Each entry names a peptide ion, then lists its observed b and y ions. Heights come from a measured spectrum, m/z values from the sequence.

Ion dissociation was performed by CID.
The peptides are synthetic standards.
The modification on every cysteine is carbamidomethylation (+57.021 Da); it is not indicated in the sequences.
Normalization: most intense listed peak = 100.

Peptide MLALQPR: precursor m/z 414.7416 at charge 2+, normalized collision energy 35
* [175.119, 1%] (y1)
* [245.132, 34%] (b2)
* [257.161, 1%] (y4^2)
* [272.172, 12%] (y2)
* [292.679, 1%] (y5^2)
* [316.169, 16%] (b3)
* [349.221, 3%] (y6^2)
* [400.230, 13%] (y3)
* [429.253, 5%] (b4)
* [513.314, 19%] (y4)
* [557.312, 8%] (b5)
* [584.352, 100%] (y5)
* [654.364, 1%] (b6)
* [697.436, 12%] (y6)

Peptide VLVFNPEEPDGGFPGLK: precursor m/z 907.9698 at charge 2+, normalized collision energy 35
* [312.228, 4%] (b3)
* [317.218, 1%] (y3)
* [414.271, 18%] (y4)
* [444.235, 1%] (y9^2)
* [459.297, 3%] (b4)
* [561.340, 3%] (y5)
* [573.277, 14%] (y11^2)
* [573.340, 14%] (b5)
* [618.361, 1%] (y6)
* [621.804, 12%] (y12^2)
* [670.392, 1%] (b6)
* [675.382, 7%] (y7)
* [678.825, 6%] (y13^2)
* [752.359, 7%] (y14^2)
* [790.409, 1%] (y8)
* [799.435, 3%] (b7)
* [801.894, 8%] (y15^2)
* [858.436, 2%] (y16^2)
* [887.462, 61%] (y9)
* [928.477, 15%] (b8)
* [1016.505, 9%] (y10)
* [1025.530, 1%] (b9)
* [1140.557, 3%] (b10)
* [1145.547, 5%] (y11)
* [1197.579, 1%] (b11)
* [1242.600, 100%] (y12)
* [1254.600, 1%] (b12)
* [1356.643, 24%] (y13)
* [1401.668, 14%] (b13)
* [1498.721, 1%] (b14)
* [1503.711, 8%] (y14)
* [1555.743, 1%] (b15)
* [1602.780, 1%] (y15)
* [1668.827, 2%] (b16)

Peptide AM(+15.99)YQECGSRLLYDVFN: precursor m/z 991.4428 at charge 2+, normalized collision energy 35
* [280.129, 2%] (y2)
* [379.198, 4%] (y3)
* [382.143, 3%] (b3)
* [494.225, 9%] (y4)
* [510.202, 3%] (b4)
* [520.282, 2%] (y8^2)
* [550.218, 2%] (b9^2)
* [592.309, 3%] (y10^2)
* [606.760, 4%] (b10^2)
* [639.244, 6%] (b5)
* [657.288, 24%] (y5)
* [663.302, 10%] (b11^2)
* [672.324, 3%] (y11^2)
* [744.834, 10%] (b12^2)
* [770.372, 20%] (y6)
* [799.275, 5%] (b6)
* [802.348, 60%] (b13^2)
* [851.882, 100%] (b14^2)
* [856.296, 6%] (b7)
* [882.406, 12%] (y14^2)
* [883.456, 11%] (y7)
* [925.416, 85%] (b15^2)
* [943.328, 8%] (b8)
* [1039.557, 5%] (y8)
* [1099.430, 13%] (b9)
* [1126.589, 2%] (y9)
* [1183.611, 5%] (y10)
* [1212.514, 18%] (b10)
* [1325.598, 51%] (b11)
* [1343.641, 7%] (y11)
* [1472.684, 4%] (y12)
* [1488.661, 34%] (b12)
* [1600.742, 1%] (y13)
* [1603.688, 12%] (b13)
* [1702.756, 15%] (b14)
* [1763.806, 1%] (y14)

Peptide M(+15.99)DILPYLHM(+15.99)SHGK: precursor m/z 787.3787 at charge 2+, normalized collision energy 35
* [263.070, 7%] (b2)
* [341.193, 1%] (y3)
* [376.154, 34%] (b3)
* [413.205, 1%] (y7^2)
* [428.225, 2%] (y4)
* [489.238, 9%] (b4)
* [494.737, 1%] (y8^2)
* [500.252, 1%] (b8^2)
* [543.263, 11%] (y9^2)
* [573.770, 1%] (b9^2)
* [575.261, 5%] (y5)
* [586.291, 1%] (b5)
* [599.805, 7%] (y10^2)
* [656.348, 17%] (y11^2)
* [685.815, 3%] (b11^2)
* [712.320, 12%] (y6)
* [713.861, 3%] (y12^2)
* [749.354, 3%] (b6)
* [825.404, 4%] (y7)
* [862.438, 5%] (b7)
* [988.467, 3%] (y8)
* [999.497, 5%] (b8)
* [1085.520, 100%] (y9)
* [1146.532, 2%] (b9)
* [1198.604, 18%] (y10)
* [1233.564, 3%] (b10)
* [1311.688, 1%] (y11)
* [1370.623, 3%] (b11)
* [1426.715, 1%] (y12)
* [1427.645, 1%] (b12)

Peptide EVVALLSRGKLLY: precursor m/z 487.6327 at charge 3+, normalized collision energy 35
* [182.081, 3%] (y1)
* [229.118, 3%] (b2)
* [268.676, 1%] (y4^2)
* [295.165, 1%] (y2)
* [297.186, 1%] (y5^2)
* [328.187, 2%] (b3)
* [375.237, 3%] (y6^2)
* [399.224, 1%] (b4)
* [408.249, 1%] (y3)
* [434.766, 1%] (b8^2)
* [463.277, 1%] (b9^2)
* [475.295, 100%] (y8^2)
* [512.308, 1%] (b5)
* [527.324, 1%] (b10^2)
* [536.344, 1%] (y4)
* [593.366, 9%] (y5)
* [616.890, 38%] (y11^2)
* [625.392, 1%] (b6)
* [640.408, 5%] (b12^2)
* [666.424, 1%] (y12^2)
* [712.424, 1%] (b7)
* [749.467, 1%] (y6)
* [836.499, 1%] (y7)
* [925.547, 1%] (b9)
* [949.583, 1%] (y8)
* [1053.641, 1%] (b10)
* [1133.704, 1%] (y10)

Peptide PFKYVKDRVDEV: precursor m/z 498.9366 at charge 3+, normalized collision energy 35
* [187.115, 2%] (b3^2)
* [245.128, 14%] (b2)
* [247.129, 9%] (y2)
* [268.647, 2%] (b4^2)
* [309.166, 1%] (y5^2)
* [318.181, 4%] (b5^2)
* [362.156, 4%] (y3)
* [373.223, 8%] (b3)
* [382.229, 29%] (b6^2)
* [430.727, 17%] (y7^2)
* [439.742, 38%] (b7^2)
* [461.224, 3%] (y4)
* [480.261, 52%] (y8^2)
* [517.793, 9%] (b8^2)
* [536.287, 4%] (b4)
* [561.793, 19%] (y9^2)
* [567.327, 14%] (b9^2)
* [617.325, 19%] (y5)
* [624.840, 76%] (b10^2)
* [625.841, 100%] (y10^2)
* [635.355, 7%] (b5)
* [689.362, 45%] (b11^2)
* [699.375, 63%] (y11^2)
* [732.352, 20%] (y6)
* [763.450, 5%] (b6)
* [860.447, 6%] (y7)
* [878.477, 3%] (b7)
* [959.516, 2%] (y8)
* [1034.578, 1%] (b8)
* [1122.579, 2%] (y9)
* [1133.647, 1%] (b9)

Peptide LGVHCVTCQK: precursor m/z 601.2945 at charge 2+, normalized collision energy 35
* [270.181, 1%] (b3)
* [275.171, 3%] (y2)
* [284.139, 1%] (b5^2)
* [318.163, 1%] (y5^2)
* [384.197, 2%] (b7^2)
* [398.178, 1%] (y6^2)
* [407.240, 17%] (b4)
* [435.202, 12%] (y3)
* [464.212, 1%] (b8^2)
* [466.707, 100%] (y7^2)
* [516.242, 18%] (y8^2)
* [528.242, 3%] (b9^2)
* [536.250, 27%] (y4)
* [544.752, 23%] (y9^2)
* [567.271, 10%] (b5)
* [635.318, 16%] (y5)
* [666.339, 15%] (b6)
* [767.387, 10%] (b7)
* [795.349, 57%] (y6)
* [927.418, 8%] (b8)
* [932.408, 19%] (y7)
* [1031.476, 1%] (y8)
* [1055.476, 13%] (b9)
* [1088.498, 1%] (y9)

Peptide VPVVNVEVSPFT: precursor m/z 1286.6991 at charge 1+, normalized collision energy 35
* [395.265, 5%] (b4)
* [451.219, 8%] (y4)
* [509.308, 40%] (b5)
* [550.287, 2%] (y5)
* [608.377, 25%] (b6)
* [679.330, 2%] (y6)
* [737.419, 87%] (b7)
* [778.398, 4%] (y7)
* [836.488, 100%] (b8)
* [892.441, 4%] (y8)
* [923.520, 40%] (b9)
* [991.509, 6%] (y9)
* [1020.572, 7%] (b10)
* [1090.578, 1%] (y10)
* [1167.641, 67%] (b11)
* [1187.631, 2%] (y11)

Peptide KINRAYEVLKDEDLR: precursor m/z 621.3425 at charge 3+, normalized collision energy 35
* [175.119, 1%] (y1)
* [202.119, 1%] (y3^2)
* [242.186, 1%] (b2)
* [256.669, 1%] (b4^2)
* [288.203, 32%] (y2)
* [292.187, 1%] (b5^2)
* [324.153, 1%] (y5^2)
* [356.229, 1%] (b3)
* [373.719, 1%] (b6^2)
* [388.201, 1%] (y6^2)
* [403.230, 1%] (y3)
* [438.240, 1%] (b7^2)
* [444.743, 1%] (y7^2)
* [487.775, 2%] (b8^2)
* [494.277, 1%] (y8^2)
* [512.330, 1%] (b4)
* [532.273, 2%] (y4)
* [544.317, 3%] (b9^2)
* [583.367, 1%] (b5)
* [608.364, 3%] (b10^2)
* [640.330, 1%] (y10^2)
* [647.299, 8%] (y5)
* [665.878, 2%] (b11^2)
* [675.849, 1%] (y11^2)
* [730.399, 2%] (b12^2)
* [746.431, 1%] (b6)
* [753.899, 1%] (y12^2)
* [775.394, 6%] (y6)
* [787.912, 100%] (b13^2)
* [810.921, 1%] (y13^2)
* [844.454, 2%] (b14^2)
* [867.463, 3%] (y14^2)
* [875.473, 3%] (b7)
* [888.479, 3%] (y7)
* [974.542, 3%] (b8)
* [987.547, 1%] (y8)
* [1087.626, 5%] (b9)
* [1116.589, 1%] (y9)
* [1215.721, 1%] (b10)
* [1279.653, 1%] (y10)
* [1330.748, 1%] (b11)
* [1350.690, 1%] (y11)
* [1506.791, 1%] (y12)

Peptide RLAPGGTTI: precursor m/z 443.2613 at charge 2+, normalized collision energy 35
* [132.102, 7%] (y1)
* [233.150, 21%] (y2)
* [270.192, 5%] (b2)
* [327.190, 1%] (b7^2)
* [334.197, 2%] (y3)
* [341.230, 100%] (b3)
* [377.714, 36%] (b8^2)
* [391.219, 1%] (y4)
* [438.282, 1%] (b4)
* [495.304, 2%] (b5)
* [545.293, 91%] (y6)
* [552.325, 4%] (b6)
* [616.330, 5%] (y7)
* [653.373, 37%] (b7)
* [729.414, 1%] (y8)
* [754.421, 56%] (b8)

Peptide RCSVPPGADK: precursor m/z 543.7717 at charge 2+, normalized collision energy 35
* [244.129, 4%] (y5^2)
* [262.140, 10%] (y2)
* [300.650, 5%] (b5^2)
* [317.139, 2%] (b2)
* [333.177, 4%] (y3)
* [342.190, 2%] (y7^2)
* [377.687, 2%] (b7^2)
* [390.198, 6%] (y4)
* [404.171, 9%] (b3)
* [413.205, 5%] (b8^2)
* [465.721, 15%] (y9^2)
* [470.719, 2%] (b9^2)
* [487.251, 24%] (y5)
* [503.239, 100%] (b4)
* [584.304, 69%] (y6)
* [600.292, 20%] (b5)
* [683.372, 5%] (y7)
* [754.366, 13%] (b7)
* [770.404, 1%] (y8)
* [825.404, 36%] (b8)
* [930.435, 4%] (y9)
* [940.431, 35%] (b9)

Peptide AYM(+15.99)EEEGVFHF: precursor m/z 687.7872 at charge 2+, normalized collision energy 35
* [235.108, 4%] (b2)
* [303.145, 11%] (y2)
* [368.177, 1%] (y6^2)
* [382.143, 10%] (b3)
* [450.214, 44%] (y3)
* [497.219, 1%] (y8^2)
* [511.186, 11%] (b4)
* [549.282, 17%] (y4)
* [570.737, 100%] (y9^2)
* [605.248, 54%] (b10^2)
* [606.303, 49%] (y5)
* [640.228, 17%] (b5)
* [652.269, 16%] (y10^2)
* [735.346, 37%] (y6)
* [769.271, 22%] (b6)
* [826.292, 14%] (b7)
* [864.389, 24%] (y7)
* [925.361, 29%] (b8)
* [993.431, 41%] (y8)
* [1072.429, 10%] (b9)
* [1140.467, 23%] (y9)
* [1209.488, 2%] (b10)